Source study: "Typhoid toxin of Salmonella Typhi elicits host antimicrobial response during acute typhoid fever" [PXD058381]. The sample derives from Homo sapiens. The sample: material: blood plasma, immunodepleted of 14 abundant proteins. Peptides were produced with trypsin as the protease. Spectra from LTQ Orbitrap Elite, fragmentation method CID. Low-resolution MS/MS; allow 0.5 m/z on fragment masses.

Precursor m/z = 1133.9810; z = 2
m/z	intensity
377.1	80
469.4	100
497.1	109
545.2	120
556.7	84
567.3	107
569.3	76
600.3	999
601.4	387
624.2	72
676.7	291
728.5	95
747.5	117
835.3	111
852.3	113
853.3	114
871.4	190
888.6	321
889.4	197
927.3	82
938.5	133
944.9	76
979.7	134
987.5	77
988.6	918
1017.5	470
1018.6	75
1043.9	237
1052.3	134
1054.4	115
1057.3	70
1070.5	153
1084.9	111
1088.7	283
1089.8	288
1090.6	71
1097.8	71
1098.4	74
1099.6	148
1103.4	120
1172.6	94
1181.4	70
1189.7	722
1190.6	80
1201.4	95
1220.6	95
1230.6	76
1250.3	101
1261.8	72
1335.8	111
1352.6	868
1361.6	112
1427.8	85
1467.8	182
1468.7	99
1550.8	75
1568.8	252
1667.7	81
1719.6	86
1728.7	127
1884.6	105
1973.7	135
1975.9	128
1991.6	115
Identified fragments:
600.3,y5
728.5,y6 +K
888.6,y7 +C[+57.0215]
1017.5,y8 +E
1088.7,y9 +A
545.2,y9++
1189.7,y10 +T
1352.6,y11 +Y
1467.8,y12 +D
1568.8,y13 +T
1728.7,y14 +C[+57.0215]
944.9,y15++ +C[+57.0215]
1975.9,y16 +S
988.6,y16++
1052.3,y17++ +Q
1250.3,b10
1667.7,b13 +EC[+57.0215]K
1991.6,b16 +PQV
871.4,y7-NH3
1172.6,y10-NH3
1335.8,y11-NH3
1550.8,y13-H2O
979.7,y16-H2O++
1361.6,b11-H2O
1973.7,b16-H2O
987.5,b16-H2O++
601.4,y5 isotope
889.4,y7 isotope
1018.6,y8 isotope
1190.6,y10 isotope
1468.7,y12 isotope
Top candidate: YQSC[+57.0215]C[+57.0215]TDYTAEC[+57.0215]KPQVTR
Confidence: very strong, 99%
Close rivals: nothing close
PTMs: carbamidomethylation on C4, carbamidomethylation on C5 and carbamidomethylation on C12
Formula: C92H143N27O34S3
Monoisotopic mass: 2265.9453 Da
Intensity explained: 68%
Backbone bonds with an ion: 14 of 17